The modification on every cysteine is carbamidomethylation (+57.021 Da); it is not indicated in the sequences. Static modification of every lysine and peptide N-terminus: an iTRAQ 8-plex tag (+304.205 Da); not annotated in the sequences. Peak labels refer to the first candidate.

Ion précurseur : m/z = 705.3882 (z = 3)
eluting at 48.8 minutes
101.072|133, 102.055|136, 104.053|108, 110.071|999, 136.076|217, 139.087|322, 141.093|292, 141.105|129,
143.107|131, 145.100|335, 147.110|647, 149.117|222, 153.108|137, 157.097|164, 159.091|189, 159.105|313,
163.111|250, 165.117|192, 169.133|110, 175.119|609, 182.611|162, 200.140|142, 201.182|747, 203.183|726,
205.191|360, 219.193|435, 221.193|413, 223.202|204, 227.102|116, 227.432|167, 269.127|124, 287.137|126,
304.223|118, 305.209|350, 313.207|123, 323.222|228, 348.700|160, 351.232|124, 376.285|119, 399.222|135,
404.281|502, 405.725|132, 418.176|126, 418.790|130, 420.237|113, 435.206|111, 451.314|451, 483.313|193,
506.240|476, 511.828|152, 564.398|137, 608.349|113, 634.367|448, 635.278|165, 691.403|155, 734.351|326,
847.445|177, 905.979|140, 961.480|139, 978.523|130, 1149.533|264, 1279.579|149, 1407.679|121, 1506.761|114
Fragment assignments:
* 175.119 = y1
* 404.281 = b1
* 506.240 = y4
* 634.367 = b6 2+
* 734.351 = y6
* 1149.533 = y10
* 483.313 = b3 2+
* 847.445 = y7
* 635.278 = y5
* 511.828 = b4 2+
* 961.480 = y8
* 102.055 = E immonium
* 418.790 = b2 2+
* 418.176 = y3-NH3
* 287.137 = y2-NH3
* 376.285 = a1
* 435.206 = y3
* 104.053 = M immonium
Peptide call: VKEGMNIVEAMER
ID confidence: firm
Other possibilities: none found
Elemental formula: C76[13C]14H156N24[15N]2O27S2 | Calculated mass: 2113.1485 Da | Share of listed intensity explained: 27% | Cleavages seen: 11 of 12 | Observed mass: 2113.143 Da

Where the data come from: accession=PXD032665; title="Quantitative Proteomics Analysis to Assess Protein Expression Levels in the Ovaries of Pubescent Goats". Origin (species): Capra hircus. Recorded for this sample: strain: Anhui white goat; material: ovary; itraq mix: prepubertal and pubertal ovaries. Enzymatic digestion was performed using trypsin. The measurements were made on Q Exactive HF.